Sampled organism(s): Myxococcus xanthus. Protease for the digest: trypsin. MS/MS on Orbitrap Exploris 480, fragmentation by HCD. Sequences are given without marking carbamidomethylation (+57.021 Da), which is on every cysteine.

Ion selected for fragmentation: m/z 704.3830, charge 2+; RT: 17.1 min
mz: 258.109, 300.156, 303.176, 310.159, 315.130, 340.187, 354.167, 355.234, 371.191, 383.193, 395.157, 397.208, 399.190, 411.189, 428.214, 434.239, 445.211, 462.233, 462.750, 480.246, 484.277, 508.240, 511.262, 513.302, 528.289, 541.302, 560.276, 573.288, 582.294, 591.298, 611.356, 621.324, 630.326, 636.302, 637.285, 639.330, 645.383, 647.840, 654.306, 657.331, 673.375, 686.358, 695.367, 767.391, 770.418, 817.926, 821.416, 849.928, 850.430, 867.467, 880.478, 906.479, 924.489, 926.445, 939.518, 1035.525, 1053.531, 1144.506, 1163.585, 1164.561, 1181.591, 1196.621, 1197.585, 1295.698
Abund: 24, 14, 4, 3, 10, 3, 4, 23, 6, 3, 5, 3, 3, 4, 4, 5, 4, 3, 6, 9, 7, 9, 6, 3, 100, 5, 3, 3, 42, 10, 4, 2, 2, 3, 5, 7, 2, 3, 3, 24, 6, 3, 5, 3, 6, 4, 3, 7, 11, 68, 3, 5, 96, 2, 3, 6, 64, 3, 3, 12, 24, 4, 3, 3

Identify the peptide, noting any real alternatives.
LLQEGPLEPQQR
Reliability: 0.99
Also possible: nothing close

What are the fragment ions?
303.176 y2, 528.289 y4, 657.331 y5, 770.418 y6, 867.467 y7, 434.239 y7^2, 924.489 y8, 462.750 y8^2, 1053.531 y9, 1181.591 y10, 591.298 y10^2, 647.840 y11^2, 355.234 b3, 484.277 b4, 541.302 b5, 880.478 b8, 511.262 y4-17, 906.479 y8-18, 1035.525 y9-18, 1163.585 y10-18, 1164.561 y10-17, 582.294 y10-18^2, 621.324 b6-17, 513.302 a5, 258.109 QE internal, 315.130 QEG internal, 340.187 PLE internal, 371.191 LQE internal, 397.208 EGPL internal, 428.214 LQEG internal

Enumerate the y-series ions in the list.
y2, y4, y5, y6, y7, y8, y9, y10 and y11.

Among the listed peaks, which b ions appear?
b3, b4, b5 and b8.

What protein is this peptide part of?
histidine kinase (HNV28_01545, A0A4Y6CCL2), residues 351 to 362; number of other genes with the same peptide: 1.